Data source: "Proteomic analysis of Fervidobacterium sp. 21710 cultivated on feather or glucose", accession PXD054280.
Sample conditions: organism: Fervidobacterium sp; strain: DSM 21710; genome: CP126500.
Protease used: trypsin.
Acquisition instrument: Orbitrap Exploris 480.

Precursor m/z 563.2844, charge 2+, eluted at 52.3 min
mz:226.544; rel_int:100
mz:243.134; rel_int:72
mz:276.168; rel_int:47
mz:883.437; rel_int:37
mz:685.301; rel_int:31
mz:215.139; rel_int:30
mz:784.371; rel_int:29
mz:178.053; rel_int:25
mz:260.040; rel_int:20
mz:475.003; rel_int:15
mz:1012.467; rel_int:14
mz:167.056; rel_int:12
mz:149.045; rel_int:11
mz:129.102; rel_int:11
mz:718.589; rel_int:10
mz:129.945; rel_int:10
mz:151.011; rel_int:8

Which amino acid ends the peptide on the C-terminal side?
Arginine, symbol R.

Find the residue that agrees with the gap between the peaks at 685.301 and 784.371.
Spacing 99.070 -> valine (V), residue mass 99.068.

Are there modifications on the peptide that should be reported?
No, nothing to report.

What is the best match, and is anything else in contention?
IEVVYMDTR 0.99

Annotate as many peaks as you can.
276.168,y2
685.301,y5
784.371,y6
883.437,y7
243.134,b2
215.139,a2

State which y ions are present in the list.
y2, y5, y6 and y7.